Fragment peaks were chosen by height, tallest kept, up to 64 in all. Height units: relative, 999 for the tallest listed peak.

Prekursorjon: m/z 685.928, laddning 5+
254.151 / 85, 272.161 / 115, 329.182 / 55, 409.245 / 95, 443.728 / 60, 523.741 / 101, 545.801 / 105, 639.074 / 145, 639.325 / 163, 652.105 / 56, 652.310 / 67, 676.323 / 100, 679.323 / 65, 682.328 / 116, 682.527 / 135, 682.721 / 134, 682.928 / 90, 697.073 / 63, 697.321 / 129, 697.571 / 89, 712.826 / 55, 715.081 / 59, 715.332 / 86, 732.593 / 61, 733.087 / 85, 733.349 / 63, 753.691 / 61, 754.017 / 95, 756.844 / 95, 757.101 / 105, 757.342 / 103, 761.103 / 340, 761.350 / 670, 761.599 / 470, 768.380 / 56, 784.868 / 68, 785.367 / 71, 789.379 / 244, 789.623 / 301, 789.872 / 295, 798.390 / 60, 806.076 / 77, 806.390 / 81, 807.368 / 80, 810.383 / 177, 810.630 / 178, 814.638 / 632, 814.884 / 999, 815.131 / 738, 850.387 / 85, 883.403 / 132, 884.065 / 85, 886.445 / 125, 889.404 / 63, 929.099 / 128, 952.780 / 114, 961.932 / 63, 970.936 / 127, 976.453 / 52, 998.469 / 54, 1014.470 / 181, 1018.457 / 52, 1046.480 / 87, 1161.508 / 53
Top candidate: GITINAAHVEYSTAARHYAHTDC[Carbamidomethyl]PGHADYVK (prob. 0.90)
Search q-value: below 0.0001 | Observed mass: 3424.604 Da | Order not fixed by the main ion series: G1-T3, Y11-T21, P24-D28, Y29-K31
Identified fragments: 254.151 -> b3-H2O; 272.161 -> b3; 329.182 -> internal-TIN; 409.245 -> y3; 443.728 -> y8²⁺; 523.741 -> y9²⁺; 682.328 -> prec-H2O⁵⁺; 682.527 -> prec-NH3⁵⁺; 807.368 -> y21³⁺; 850.387 -> y22³⁺; 883.403 -> y23³⁺; 886.445 -> y8; 929.099 -> y24³⁺; 952.780 -> y25³⁺; 976.453 -> y26³⁺; 1014.470 -> y27³⁺; 1046.480 -> y9; 1161.508 -> y10

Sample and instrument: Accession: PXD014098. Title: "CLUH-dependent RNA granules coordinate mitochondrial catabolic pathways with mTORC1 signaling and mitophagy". Species: Mus musculus. Recorded for this sample: material: primary hepatocytes; genotype: liver-specific Cluh knockout. The proteins were cleaved with trypsin. Setup: Q Exactive, HCD.